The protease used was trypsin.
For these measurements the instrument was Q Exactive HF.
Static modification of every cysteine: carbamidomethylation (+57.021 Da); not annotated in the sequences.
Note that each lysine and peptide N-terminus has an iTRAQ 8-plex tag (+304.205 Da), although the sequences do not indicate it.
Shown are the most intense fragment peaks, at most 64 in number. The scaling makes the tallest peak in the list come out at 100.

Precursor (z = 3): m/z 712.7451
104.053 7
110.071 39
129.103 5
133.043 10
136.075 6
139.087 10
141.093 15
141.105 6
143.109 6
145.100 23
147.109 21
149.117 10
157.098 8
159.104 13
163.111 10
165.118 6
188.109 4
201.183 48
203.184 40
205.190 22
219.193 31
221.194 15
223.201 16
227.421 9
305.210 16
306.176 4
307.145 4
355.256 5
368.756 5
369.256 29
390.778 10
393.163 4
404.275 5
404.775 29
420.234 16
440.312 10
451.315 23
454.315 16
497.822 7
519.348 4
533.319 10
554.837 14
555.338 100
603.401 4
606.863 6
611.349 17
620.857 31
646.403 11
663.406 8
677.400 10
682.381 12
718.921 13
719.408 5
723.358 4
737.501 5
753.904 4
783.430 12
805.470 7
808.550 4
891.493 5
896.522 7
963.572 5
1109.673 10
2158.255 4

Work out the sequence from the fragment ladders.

At charge 3+, a precursor m/z of 712.7451 gives a neutral mass of 2135.213 Da.

Reading the y ions from the C-terminus, with water plus a proton (19.018) as the start:
y1 451.315: +432.297 = K(+304.21)
y2 611.349: +160.034 = C(+57.02)
y3 682.381: +71.032 = A
y4 783.430: +101.049 = T
y5 896.522: +113.092 = L/I
From the final y ion to the full peptide (MH+): 1239.70 = a gap, left open

Reading the b ions from the N-terminus, with a proton (1.007) as the start:
b1 737.501: +736.494 = K(+304.21) with the terminal +304.21
b2 808.550: +71.049 = A
b ion 1109.673: +301.123 = a gap, perhaps D + W

Joining the ladders at b 1109.673 and y 896.522: 131.03 = M

Sequence with mass gaps: KA[301.123]MLTACK. Leu and Ile weigh the same, so both are written L.

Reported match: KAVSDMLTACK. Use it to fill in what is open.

301.123: VSD, 301.127 by calculation
The whole peptide comes to 2135.221 Da, against 2135.213 measured.

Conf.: secure, 99%
Fragment annotation: b5^2 (555.338), b6^2 (620.857), b1^2 (369.256), b2^2 (404.775), y1 (451.315), y2 (611.349), cleaved tag (305.210), b3^2 (454.315), b8-18^2 (718.921), y4 (783.430), y3 (682.381), b5 (1109.673), b7^2 (677.400), Imm-C(cam) (133.043), Imm-M (104.053), y5 (896.522), b4^2 (497.822), b8-17^2 (719.408), b1 (737.501), b2 (808.550), y2^2 (306.176)